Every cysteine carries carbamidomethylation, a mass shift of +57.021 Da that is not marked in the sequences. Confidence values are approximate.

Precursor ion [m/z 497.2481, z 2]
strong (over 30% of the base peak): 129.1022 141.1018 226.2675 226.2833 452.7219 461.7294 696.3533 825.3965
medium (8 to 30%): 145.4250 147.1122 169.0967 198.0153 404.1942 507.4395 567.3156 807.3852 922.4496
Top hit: APEEKYEK (0.99)
PTMs: none | Monoisotopic mass: 992.4815 Da | From protein: Eukaryotic translation initiation factor 3 subunit B (CHLRE_03g190100v5, A8IRV6) | Residues: 74-81 | Protein's organism: Chlamydomonas reinhardtii
Ion assignments: 461.7294 is y7(2+); 825.3965 is y6; 141.1018 is a2; 129.1022 is y1-H2O; 452.7219 is y7-H2O(2+); 696.3533 is y5; 169.0967 is b2; 567.3156 is y4; 147.1122 is y1; 922.4496 is y7; 807.3852 is y6-H2O; 404.1942 is y6-H2O(2+)

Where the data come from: Species listed for the study: Synechocystis sp. PCC 6803 and Chlamydomonas reinhardtii. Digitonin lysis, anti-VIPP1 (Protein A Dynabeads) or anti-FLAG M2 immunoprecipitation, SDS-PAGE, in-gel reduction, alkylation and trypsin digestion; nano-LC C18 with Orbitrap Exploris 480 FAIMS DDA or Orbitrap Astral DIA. Recorded for this sample: extract: co-immunoprecipitation eluate, in-gel trypsin digest. Proteins were cut into peptides with trypsin. Method used for fragmentation: HCD.